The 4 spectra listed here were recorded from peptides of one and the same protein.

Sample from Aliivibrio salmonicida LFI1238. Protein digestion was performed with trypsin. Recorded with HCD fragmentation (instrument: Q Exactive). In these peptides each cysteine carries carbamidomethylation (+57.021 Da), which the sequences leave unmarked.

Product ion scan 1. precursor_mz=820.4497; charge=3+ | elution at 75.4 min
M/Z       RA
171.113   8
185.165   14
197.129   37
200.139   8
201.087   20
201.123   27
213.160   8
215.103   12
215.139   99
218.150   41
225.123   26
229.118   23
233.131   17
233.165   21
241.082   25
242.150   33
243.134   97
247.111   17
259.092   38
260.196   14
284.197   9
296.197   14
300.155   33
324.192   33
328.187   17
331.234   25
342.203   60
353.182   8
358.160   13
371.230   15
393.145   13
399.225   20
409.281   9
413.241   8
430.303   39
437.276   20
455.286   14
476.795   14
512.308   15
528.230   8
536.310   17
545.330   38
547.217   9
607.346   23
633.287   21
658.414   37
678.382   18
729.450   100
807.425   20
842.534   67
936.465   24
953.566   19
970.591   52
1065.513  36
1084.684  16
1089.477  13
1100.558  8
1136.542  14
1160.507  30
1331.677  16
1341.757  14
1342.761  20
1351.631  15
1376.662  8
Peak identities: y2 (218.150) | y3 (331.234) | y4 (430.303) | y5 (545.330) | y6 (658.414) | y7 (729.450) | y8 (842.534) | y9 (970.591) | y12 (1341.757) | b2 (243.134) | b3 (342.203) | b4 (455.286) | b13 (1376.662) | y2-18 (200.139) | y2-17 (201.123) | y9-17 (953.566) | y9-18(2+) (476.795) | b2-18 (225.123) | b3-18 (324.192) | b4-18 (437.276) | b11-18 (1100.558) | a2 (215.139) | int. IV-28 (185.165) | int. IV (213.160) | int. DV (215.103) | int. VE (229.118) | int. EE-18 (241.082) | int. IQ (242.150) | int. EE (259.092) | int. VLA (284.197) | int. ALD (300.155) | int. LDV (328.187) | int. VEE (358.160) | int. STGM[Oxidation] (393.145) | int. ALDV (399.225) | int. LALD (413.241) | y12 iso1 (1342.761)
Best hit: EIVISTGM[Oxidation]ATVEEIQLALDVLAK
Assignment confidence: 99%
Another precursor seems to contribute: LFQEDPETEAIVM[Oxidation]IGEIGGTAEEEAAEFIK (4+), giving y2 (260.196) | y4 (536.310) | y5 (607.346) | b5 (633.287) | y6 (678.382) | y7 (807.425) | y8 (936.465) | y9 (1065.513) | b9 (1089.477) | y10 (1136.542) | b10 (1160.507) | y13 (1351.631)

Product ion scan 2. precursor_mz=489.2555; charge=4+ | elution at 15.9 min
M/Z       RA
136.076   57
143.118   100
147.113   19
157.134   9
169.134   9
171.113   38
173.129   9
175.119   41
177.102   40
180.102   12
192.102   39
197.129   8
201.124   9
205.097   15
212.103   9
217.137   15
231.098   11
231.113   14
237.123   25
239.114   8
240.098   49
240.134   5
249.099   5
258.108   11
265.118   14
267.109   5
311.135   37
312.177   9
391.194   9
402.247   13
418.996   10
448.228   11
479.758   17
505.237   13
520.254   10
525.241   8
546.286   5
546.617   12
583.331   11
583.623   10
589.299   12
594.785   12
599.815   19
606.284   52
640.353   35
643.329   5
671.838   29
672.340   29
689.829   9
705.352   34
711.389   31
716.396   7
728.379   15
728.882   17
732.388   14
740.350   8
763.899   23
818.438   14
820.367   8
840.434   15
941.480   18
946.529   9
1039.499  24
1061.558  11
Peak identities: y1 (175.119) | y3 (391.194) | y4 (505.237) | y5 (606.284) | y6 (705.352) | y7 (818.438) | y8 (946.529) | y9 (1061.558) | y10(2+) (599.815) | y11(2+) (643.329) | y12(2+) (671.838) | y12(3+) (448.228) | y13(2+) (728.379) | y14(2+) (763.899) | b2 (171.113) | a2 (143.118) | y12(2+) iso1 (672.340) | y13(2+) iso1 (728.882)
Best hit: AVEQALGSHDKLVTNSER
Assignment confidence: 99%
Another precursor seems to contribute: YTGSITEAGGTIHR (3+), giving b2 (265.118) | y2 (312.177) | y5 (583.331) | y6 (640.353) | y7 (711.389) | y8 (840.434) | y9 (941.480)

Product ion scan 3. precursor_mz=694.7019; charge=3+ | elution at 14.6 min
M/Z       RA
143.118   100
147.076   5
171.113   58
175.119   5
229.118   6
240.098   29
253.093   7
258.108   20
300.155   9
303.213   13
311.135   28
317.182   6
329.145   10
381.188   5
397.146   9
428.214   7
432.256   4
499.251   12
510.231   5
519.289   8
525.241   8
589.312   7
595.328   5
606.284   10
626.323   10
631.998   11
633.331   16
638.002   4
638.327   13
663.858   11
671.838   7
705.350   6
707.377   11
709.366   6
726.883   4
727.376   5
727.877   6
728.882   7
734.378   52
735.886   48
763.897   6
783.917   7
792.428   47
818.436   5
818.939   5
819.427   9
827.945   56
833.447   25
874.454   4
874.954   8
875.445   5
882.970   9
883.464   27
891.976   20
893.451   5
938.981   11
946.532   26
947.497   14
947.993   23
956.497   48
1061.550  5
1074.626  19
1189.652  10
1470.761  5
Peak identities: y2 (303.213) | y3 (432.256) | y4 (519.289) | y5 (633.331) | y6 (734.378) | y7 (833.447) | y8 (946.532) | y9 (1074.626) | y10 (1189.652) | y10(2+) (595.328) | y11(2+) (663.858) | y12(2+) (707.377) | y13 (1470.761) | y13(2+) (735.886) | y14(2+) (792.428) | y15(2+) (827.945) | y16(2+) (891.976) | y17(2+) (956.497) | y17(3+) (638.002) | b2 (171.113) | b3 (300.155) | b4 (428.214) | b5 (499.251) | b9 (893.451) | y13-18(2+) (726.883) | y13-17(2+) (727.376) | y14-17(2+) (783.917) | y15-18(2+) (818.939) | y15-17(2+) (819.427) | y16-18(2+) (882.970) | y16-17(2+) (883.464) | y17-18(2+) (947.497) | a2 (143.118) | int. VE (229.118) | int. EQ-18 (240.098) | int. HD (253.093) | int. EQ (258.108) | int. EQA-18 (311.135) | int. EQA (329.145) | int. HDK (381.188) | int. GSHD (397.146) | y13-17(2+) iso1 (727.877) | y17-18(2+) iso1 (947.993)
Best hit: AVEQALGSHDKLVTNSERK
Assignment confidence: 99%

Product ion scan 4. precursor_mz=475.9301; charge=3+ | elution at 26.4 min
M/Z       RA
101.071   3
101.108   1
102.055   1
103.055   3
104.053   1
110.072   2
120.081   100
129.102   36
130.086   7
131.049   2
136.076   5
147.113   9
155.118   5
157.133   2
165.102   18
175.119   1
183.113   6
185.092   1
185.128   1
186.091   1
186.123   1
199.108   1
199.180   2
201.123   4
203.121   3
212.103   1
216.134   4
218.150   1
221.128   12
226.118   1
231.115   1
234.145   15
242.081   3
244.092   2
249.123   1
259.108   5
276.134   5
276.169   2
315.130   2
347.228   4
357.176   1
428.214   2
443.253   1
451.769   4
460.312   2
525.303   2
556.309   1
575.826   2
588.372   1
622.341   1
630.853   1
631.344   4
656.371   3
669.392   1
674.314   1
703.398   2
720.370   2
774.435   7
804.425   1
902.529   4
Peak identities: y1 (147.113) | y2 (234.145) | y3 (347.228) | y4 (460.312) | y5 (588.372) | y6 (703.398) | y7 (774.435) | y8 (902.529) | y8(2+) (451.769) | y9(2+) (525.303) | y10(2+) (575.826) | b2 (276.134) | y1-18 (129.102) | y1-17 (130.086) | y2-18 (216.134) | y8-17(2+) (443.253) | y11-18(2+) (630.853) | b2-17 (259.108) | int. IS-18 (183.113) | int. IS (201.123) | int. TF-28 (221.128) | int. TF-18 (231.115) | int. DQ (244.092) | int. TF (249.123) | int. FK (276.169) | int. ADQ (315.130) | int. DQL (357.176) | int. ADQL (428.214) | imm Q (101.071) | imm K (101.108) | imm F (120.081)
Best hit: FQTFKADQLISK
Assignment confidence: 99%

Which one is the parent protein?
Sialic acid synthase NeuB (neuB, B6EHB9).

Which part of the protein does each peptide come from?
FQTFKADQLISK (38-49), EIVISTGMATVEEIQLALDVLAK (141-163), AVEQALGSHDKLVTNSER (260-277), AVEQALGSHDKLVTNSERK (260-278).

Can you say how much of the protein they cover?
The coverage comes to 54 of 346 residues, or 16%.